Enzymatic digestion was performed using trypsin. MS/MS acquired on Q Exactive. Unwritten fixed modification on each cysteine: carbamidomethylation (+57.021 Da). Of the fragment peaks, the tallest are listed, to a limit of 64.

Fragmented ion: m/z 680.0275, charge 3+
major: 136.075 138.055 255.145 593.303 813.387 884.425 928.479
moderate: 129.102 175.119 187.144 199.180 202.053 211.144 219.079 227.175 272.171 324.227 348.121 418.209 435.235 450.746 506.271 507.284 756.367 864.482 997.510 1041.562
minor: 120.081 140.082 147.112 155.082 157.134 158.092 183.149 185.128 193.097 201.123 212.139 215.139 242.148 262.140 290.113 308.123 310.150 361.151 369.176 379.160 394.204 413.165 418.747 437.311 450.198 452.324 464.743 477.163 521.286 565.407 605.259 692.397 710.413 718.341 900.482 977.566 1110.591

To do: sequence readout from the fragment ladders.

The precursor ion (m/z 680.0275, charge 3+) has a neutral mass of 2037.061 Da.

y ladder, starting at 19.018 for water plus a proton, read from the C-terminus:
y1 175.119: +156.101 = R
y2 272.171: +97.052 = P
y3 435.235: +163.064 = Y
y4 506.271: +71.036 = A
y5 593.303: +87.032 = S
y6 756.367: +163.064 = Y
y7 813.387: +57.020 = G
y8 884.425: +71.038 = A
y9 997.510: +113.085 = L/I
y10 1110.591: +113.081 = L/I
Last y ion to MH+: 927.48 = a stretch of undetermined residues

The b-ion series, read from the N-terminus, with a start of 1.007 (one proton):
b2 219.079: +218.072 = a gap, perhaps A + M(+15.99), or M + S
b3 348.121: +129.042 = E
b4 477.163: +129.042 = E
b5 605.259: +128.096 = K
b? 928.479: +323.220 = a stretch of undetermined residues
b? 1041.562: +113.083 = L/I

Sequence with mass gaps: (218.072 Da)EEK(323.220 Da)LLAGYSAYPR. L is written for L/I.

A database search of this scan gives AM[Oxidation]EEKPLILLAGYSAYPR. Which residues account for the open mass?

The gap of 218.072 is AM[Oxidation], calculated 218.073.
The gap of 323.220 is PLI, calculated 323.221.
Peptide mass: 2037.060 Da (calculated).

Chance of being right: 99%
Identified fragments: 136.075 Imm-Y, 155.082 b2-CH4SO, 157.134 internal-LA-CO, 158.092 y1-NH3, 175.119 y1, 183.149 internal-PL-CO, 185.128 internal-LA, 199.180 internal-LI-CO, 211.144 internal-PL, 219.079 b2, 227.175 internal-LI, 242.148 internal-LAG, 255.145 y2-NH3, 272.171 y2, 290.113 internal-GYS-H2O, 308.123 internal-GYS, 324.227 internal-PLI, 348.121 b3, 379.160 internal-AGYS, 413.165 b4-CH4SO, 418.209 y3-NH3, 435.235 y3, 437.311 internal-PLIL, 452.324 internal-KPLI, 464.743 b8^2, 477.163 b4, 506.271 y4, 521.286 b9^2, 593.303 y5, 605.259 b5, 756.367 y6, 813.387 y7, 864.482 b8-CH4SO, 884.425 y8, 900.482 a8, 928.479 b8, 977.566 b9-CH4SO, 997.510 y9, 1041.562 b9, 1110.591 y10